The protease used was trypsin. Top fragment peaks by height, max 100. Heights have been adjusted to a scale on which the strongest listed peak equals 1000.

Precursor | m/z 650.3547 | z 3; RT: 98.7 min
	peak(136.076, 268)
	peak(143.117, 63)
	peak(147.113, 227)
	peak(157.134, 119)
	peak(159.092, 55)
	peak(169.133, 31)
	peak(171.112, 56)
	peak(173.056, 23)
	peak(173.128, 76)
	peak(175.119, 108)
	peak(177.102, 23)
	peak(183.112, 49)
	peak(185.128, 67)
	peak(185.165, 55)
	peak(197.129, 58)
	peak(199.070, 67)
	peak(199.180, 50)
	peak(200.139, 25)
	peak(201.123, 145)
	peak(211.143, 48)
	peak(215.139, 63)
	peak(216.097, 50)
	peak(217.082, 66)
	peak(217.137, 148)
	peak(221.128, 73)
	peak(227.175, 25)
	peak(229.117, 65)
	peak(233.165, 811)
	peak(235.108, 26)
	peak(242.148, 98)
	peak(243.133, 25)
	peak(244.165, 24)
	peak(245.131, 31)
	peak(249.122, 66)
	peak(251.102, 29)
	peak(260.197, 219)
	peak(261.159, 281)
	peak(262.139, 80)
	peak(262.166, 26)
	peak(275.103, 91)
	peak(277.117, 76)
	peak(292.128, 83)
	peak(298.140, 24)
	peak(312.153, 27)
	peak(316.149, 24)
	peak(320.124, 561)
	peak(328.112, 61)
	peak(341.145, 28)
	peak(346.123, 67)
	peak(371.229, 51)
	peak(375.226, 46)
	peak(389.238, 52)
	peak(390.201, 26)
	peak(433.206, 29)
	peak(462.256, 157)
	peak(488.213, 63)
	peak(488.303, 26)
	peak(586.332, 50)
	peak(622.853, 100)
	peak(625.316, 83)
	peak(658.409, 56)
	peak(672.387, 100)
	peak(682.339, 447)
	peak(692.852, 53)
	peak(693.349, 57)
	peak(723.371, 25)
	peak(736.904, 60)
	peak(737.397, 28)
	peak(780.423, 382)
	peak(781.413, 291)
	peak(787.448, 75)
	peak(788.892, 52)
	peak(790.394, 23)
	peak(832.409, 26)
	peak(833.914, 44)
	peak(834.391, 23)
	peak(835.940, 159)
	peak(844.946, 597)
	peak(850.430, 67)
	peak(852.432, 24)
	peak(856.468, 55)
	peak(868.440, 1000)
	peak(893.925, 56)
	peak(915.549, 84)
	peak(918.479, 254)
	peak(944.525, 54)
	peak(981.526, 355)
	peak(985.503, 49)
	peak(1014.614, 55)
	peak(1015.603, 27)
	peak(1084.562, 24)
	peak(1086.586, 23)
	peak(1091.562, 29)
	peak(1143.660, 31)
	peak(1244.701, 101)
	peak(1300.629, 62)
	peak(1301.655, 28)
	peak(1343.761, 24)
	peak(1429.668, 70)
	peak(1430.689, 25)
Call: LFESEVTEVKEGIVEIK
Confidence: near certain, 99%
Formula: C88H145N19O30; Backbone bonds with an ion: 15 of 16; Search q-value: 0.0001; Residues the ladder does not order: G12-I13
Assignments: 147.113 is y1, 233.165 is a2, 260.197 is y2, 261.159 is b2, 298.140 is int SEV-H2O, 316.149 is int SEV, 328.112 is int ESE-H2O, 346.123 is int ESE, 371.229 is y3-H2O, 389.238 is y3, 390.201 is b3, 488.303 is y4, 622.853 is y11²⁺, 658.409 is y6, 672.387 is y12²⁺, 736.904 is y13²⁺, 780.423 is y14²⁺, 787.448 is y7, 835.940 is y15-H2O²⁺, 844.946 is y15²⁺, 915.549 is y8, 918.479 is y16²⁺, 1014.614 is y9, 1143.660 is y10, 1244.701 is y11, 1343.761 is y12